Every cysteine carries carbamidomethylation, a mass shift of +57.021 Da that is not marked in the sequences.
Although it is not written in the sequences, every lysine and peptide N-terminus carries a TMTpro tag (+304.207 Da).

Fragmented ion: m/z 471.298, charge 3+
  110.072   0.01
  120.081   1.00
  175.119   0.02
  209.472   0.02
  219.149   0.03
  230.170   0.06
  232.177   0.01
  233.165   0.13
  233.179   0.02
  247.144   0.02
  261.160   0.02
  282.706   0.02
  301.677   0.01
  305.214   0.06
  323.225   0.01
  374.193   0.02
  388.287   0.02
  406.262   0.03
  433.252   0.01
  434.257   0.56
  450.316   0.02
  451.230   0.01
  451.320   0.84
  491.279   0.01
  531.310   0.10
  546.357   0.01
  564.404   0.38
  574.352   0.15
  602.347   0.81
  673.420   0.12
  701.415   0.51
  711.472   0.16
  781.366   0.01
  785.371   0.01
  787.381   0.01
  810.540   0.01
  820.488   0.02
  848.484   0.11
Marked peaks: {"451.32": "y_1 +K", "564.40": "y_2 +L", "282.71": "y_2^2+", "711.47": "y_3 +F", "810.54": "y_4 +V", "434.26": "b_1 +E", "531.31": "b_2 +P", "602.35": "b_3 +A", "701.42": "b_4 +V", "848.48": "b_5 +F", "406.26": "a_1", "574.35": "a_3", "673.42": "a_4", "820.49": "a_5", "219.15": "internal-VF-CO", "233.17": "internal-FL-CO", "247.14": "internal-VF", "261.16": "internal-FL", "120.08": "imm F", "305.21": "cleaved tag"}
Sequences that fit:
  EPAVFLK | 0.99
Molecular formula: C55[13C]14H112N10[15N]4O16
Monoisotopic mass: 1410.8732 Da
Matched intensity: 94%
Source protein: Titin (TTN, A0A9F5I8Y1)

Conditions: The sample was obtained from Python bivittatus. The enzyme used for digestion was trypsin. The instrument in this experiment was Q Exactive HF-X. Fragment peaks have been charge-reduced to 1+ wherever their charge could be determined.